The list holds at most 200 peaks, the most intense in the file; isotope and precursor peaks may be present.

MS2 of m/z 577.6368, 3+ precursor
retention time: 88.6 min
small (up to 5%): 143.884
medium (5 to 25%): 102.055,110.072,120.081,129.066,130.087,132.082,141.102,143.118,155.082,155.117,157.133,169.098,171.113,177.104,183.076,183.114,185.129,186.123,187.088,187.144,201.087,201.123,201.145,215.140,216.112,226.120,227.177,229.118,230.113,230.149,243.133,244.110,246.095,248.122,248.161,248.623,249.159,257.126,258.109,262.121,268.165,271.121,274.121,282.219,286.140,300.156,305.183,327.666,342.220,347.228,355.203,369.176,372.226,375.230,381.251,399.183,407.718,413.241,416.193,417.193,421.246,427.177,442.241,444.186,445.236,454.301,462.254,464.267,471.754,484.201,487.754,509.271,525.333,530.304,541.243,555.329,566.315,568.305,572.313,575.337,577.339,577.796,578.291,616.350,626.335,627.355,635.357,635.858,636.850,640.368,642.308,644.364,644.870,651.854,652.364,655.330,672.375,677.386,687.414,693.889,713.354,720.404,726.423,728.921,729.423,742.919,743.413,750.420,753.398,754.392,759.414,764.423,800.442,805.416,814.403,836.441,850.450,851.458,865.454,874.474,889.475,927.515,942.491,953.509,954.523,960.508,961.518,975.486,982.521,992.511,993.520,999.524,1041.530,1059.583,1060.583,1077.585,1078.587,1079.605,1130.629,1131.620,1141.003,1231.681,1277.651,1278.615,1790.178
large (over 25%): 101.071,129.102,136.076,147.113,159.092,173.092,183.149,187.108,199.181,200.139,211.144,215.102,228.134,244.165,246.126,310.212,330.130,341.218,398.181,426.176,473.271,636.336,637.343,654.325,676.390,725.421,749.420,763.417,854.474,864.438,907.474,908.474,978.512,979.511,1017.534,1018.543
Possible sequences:
1. EAGWPLVAGSSTLDVTK (99%)
Modifications: none
Chemical formula: C77H123N19O26
Calculated monoisotopic mass: 1729.8887 Da
Precursor mass error: -0.1 ppm
Bond coverage: 15 of 16
Annotation:
102.055 → a1
129.102 → y1-H2O
130.087 → y1-NH3
147.113 → y1
159.092 → immonium W
173.092 → a2
183.076 → b2-H2O
201.087 → b2
230.113 → a3
230.149 → y2-H2O
248.161 → y2
258.109 → b3
310.212 → int PLV
347.228 → y3
381.251 → int PLVA
416.193 → a4
417.193 → a4 isotope
426.176 → b4-H2O
427.177 → b4-H2O isotope
444.186 → b4
445.236 → y4-NH3
462.254 → y4
541.243 → b5
575.337 → y5
635.357 → y13-H2O^2
635.858 → y13-NH3^2
644.364 → y13^2
644.870 → y13^2 isotope
654.325 → b6
655.330 → b6 isotope
676.390 → y6
753.398 → b7
763.417 → y7
764.423 → y7 isotope
850.450 → y8
851.458 → y8 isotope
889.475 → y9-H2O
907.474 → y9
908.474 → y9 isotope
960.508 → y10-H2O
961.518 → y10-H2O isotope
978.512 → y10
979.511 → y10 isotope
1059.583 → y11-H2O
1060.583 → y11-H2O isotope
1077.585 → y11
1078.587 → y11 isotope
Another precursor seems to contribute: NIIIADVQDIYTQPK (3+), giving b2 228.134, y2 244.165, b3 341.218, y3 372.226, b4 454.301, y4 473.271, y5 636.336, b6 640.368, y6 749.420, b9 982.521, y8 992.511

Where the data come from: The enzyme used for digestion was trypsin. Measured on Orbitrap Exploris 480 (HCD).